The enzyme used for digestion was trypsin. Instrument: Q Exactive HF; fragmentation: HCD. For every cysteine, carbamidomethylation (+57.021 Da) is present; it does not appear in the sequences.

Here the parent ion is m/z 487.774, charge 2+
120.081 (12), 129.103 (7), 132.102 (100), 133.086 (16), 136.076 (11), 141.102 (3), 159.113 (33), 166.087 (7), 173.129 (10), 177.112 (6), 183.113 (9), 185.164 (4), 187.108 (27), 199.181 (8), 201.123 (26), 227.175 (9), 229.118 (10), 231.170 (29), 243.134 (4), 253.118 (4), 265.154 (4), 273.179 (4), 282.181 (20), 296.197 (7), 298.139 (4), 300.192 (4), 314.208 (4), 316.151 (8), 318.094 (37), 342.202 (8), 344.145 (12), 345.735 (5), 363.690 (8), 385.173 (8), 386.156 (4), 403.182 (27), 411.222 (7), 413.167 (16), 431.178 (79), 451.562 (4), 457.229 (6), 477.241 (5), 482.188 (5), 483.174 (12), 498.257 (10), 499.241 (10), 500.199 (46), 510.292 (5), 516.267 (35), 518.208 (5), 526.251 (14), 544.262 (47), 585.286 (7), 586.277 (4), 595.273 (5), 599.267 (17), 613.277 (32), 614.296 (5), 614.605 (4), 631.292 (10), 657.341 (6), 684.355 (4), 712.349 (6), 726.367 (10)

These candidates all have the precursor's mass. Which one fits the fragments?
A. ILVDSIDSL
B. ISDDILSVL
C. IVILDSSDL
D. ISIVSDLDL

ISDDILSVL, choice B. Series b and y, matched ions: 2 for A, 7 for B, 1 for C and 3 for D.

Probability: 99%
Ions assigned: y1 at 132.10; b4 at 431.18; b5 at 544.26; internal SDD at 318.09; a5 at 516.27; y2 at 231.17; a4 at 403.18; b2 at 201.12; b4-H2O at 413.17; b5-H2O at 526.25; internal DDI at 344.15; b7-H2O at 726.37; a2 at 173.13; b2-H2O at 183.11; b3 at 316.15; internal DIL at 342.20; internal ILS-H2O at 296.20; b6 at 657.34; internal DDIL at 457.23; internal ILS at 314.21; y3-H2O at 300.19; b3-H2O at 298.14